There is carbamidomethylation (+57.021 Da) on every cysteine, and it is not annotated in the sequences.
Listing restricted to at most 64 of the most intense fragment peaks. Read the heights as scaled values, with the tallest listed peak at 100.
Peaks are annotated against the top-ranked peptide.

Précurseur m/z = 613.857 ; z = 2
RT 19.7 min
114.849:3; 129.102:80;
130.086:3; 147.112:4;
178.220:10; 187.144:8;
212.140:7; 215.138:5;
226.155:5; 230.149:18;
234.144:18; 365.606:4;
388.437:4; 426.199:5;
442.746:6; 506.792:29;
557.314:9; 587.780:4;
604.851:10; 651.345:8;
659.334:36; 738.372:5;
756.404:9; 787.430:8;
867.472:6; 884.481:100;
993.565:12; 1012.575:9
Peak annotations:
147.112: y1 +K
234.144: y2 +S
659.334: y6
787.430: y7 +K
884.481: y8 +P
442.746: y8^2+
1012.575: y9 +K
506.792: y9^2+
557.314: y10^2+ +T
215.138: b2 +LT
993.565: b9
129.102: y1-18
130.086: y1-17
187.144: a2
604.851: prec-18^2+
212.140: internal TK-18
226.155: internal KP
230.149: internal TK
426.199: internal PQAE
651.345: internal PKPQAE
Peptide: LTKPKPQAESK - near certain, 99%
Modified residues: none; Monoisotopic mass: 1225.7030 Da; Matched intensity: 90%; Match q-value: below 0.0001; Protein match: Pleiotrophin (PTN, P21246); Protein positions: 144-154; Species: Homo sapiens; Stretches of unproven order: P6-E9

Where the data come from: This one is from Homo sapiens. Sample conditions: material: retinal pigment epithelium, organelle-enriched fraction; clinical group: no AMD (Minnesota Grading System stage 1). The enzyme used for digestion was trypsin. Measurements were performed with Orbitrap Fusion Lumos as the instrument.